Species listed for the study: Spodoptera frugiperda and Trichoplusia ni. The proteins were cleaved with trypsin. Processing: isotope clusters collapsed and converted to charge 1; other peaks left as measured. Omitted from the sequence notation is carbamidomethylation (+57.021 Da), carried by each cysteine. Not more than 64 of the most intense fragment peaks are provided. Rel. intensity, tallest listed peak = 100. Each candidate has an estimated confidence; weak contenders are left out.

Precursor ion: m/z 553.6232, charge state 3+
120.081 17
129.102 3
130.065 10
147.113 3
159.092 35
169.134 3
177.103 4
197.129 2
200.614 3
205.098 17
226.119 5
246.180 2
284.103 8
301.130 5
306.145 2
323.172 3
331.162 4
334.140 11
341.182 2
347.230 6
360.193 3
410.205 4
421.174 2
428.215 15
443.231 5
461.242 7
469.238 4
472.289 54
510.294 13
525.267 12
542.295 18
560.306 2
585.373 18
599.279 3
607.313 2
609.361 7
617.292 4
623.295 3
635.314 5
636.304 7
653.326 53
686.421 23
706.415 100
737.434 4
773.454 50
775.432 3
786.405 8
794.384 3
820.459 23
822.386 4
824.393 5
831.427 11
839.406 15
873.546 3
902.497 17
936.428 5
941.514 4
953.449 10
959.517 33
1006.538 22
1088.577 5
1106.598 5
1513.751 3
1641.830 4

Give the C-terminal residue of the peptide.
Lysine, written K.

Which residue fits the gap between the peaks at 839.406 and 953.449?
The separation is 114.043, consistent with asparagine (N) at residue mass 114.043.

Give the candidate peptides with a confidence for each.
KDSPPQWNPVYTVK
Reliability: 0.99

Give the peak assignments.
706.415 (y6), 653.326 (b6), 159.092 (imm(W)), 820.459 (y7), 1006.538 (y8), 428.215 (b4), 839.406 (b7), 510.294 (y4), 525.267 (b5), 953.449 (b8), 461.242 (internal PVYT), 636.304 (b6-NH3), 609.361 (y5), 347.230 (y3), 226.119 (b2-H2O), 301.130 (internal WN), 936.428 (b8-NH3), 635.314 (b6-H2O), 410.205 (b4-H2O), 331.162 (b3), 822.386 (b7-NH3), 323.172 (internal PPQ), 623.295 (internal PPQWN), 147.113 (y1), 169.134 (internal PV-CO), 129.102 (y1-H2O), 360.193 (internal PVY), 246.180 (y2), 197.129 (internal PV), 560.306 (internal PVYTV)

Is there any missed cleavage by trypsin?
Yes, 1; the enzyme did not cut after K1.

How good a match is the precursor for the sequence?
The error is +0.8 ppm, given a calculated m/z of 553.6227.